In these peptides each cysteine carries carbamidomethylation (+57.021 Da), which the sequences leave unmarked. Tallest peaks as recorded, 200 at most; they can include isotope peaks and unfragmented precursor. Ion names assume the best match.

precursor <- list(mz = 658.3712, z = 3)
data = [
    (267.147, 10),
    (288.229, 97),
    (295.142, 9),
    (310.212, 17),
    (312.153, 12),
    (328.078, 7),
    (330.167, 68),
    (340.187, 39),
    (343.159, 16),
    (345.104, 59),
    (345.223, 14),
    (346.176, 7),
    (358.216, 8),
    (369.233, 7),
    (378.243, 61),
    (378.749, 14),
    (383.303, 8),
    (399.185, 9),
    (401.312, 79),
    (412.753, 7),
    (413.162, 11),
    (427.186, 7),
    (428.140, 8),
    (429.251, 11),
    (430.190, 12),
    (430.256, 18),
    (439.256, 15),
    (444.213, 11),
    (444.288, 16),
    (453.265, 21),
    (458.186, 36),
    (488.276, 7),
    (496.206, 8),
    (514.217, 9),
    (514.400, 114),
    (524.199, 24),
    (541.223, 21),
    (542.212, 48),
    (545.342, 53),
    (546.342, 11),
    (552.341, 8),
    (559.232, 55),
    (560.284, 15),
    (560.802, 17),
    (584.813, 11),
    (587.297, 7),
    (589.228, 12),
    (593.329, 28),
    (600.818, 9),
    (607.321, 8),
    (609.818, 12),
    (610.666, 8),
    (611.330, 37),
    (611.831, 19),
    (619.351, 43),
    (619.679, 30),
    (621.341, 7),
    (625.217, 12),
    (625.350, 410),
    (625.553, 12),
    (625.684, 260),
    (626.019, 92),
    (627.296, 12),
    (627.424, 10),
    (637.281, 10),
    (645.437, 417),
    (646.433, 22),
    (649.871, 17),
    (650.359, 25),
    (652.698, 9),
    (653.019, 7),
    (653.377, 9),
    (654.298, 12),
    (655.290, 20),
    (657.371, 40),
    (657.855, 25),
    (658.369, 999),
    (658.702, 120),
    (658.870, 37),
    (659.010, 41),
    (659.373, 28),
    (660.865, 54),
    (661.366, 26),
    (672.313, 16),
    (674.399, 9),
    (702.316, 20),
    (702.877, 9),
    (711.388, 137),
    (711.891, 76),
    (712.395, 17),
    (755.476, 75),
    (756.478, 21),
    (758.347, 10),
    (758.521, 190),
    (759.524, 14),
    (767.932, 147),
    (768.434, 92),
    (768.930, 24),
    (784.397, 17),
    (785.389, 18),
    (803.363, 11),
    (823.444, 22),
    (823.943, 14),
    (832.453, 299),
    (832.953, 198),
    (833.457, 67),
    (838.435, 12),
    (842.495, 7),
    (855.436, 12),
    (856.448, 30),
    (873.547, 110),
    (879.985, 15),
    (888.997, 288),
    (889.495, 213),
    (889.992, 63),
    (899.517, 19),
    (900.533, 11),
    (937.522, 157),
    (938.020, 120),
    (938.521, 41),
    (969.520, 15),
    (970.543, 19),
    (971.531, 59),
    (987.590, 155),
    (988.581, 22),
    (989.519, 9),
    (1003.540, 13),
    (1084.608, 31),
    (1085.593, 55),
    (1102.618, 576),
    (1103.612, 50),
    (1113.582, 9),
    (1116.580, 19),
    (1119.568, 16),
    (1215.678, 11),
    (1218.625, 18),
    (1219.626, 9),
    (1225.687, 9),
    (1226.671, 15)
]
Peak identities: none made
Ranked matches: no reliable match
Precursor neutral mass: 1972.092 Da

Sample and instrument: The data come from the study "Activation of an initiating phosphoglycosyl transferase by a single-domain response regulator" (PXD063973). Biological source: Myxococcus xanthus DK 1622. Sample details: strain: DK1622 background; material: cells. Proteins were proteolysed with trypsin. MS2 spectra: HCD, acquired on Orbitrap Exploris 480.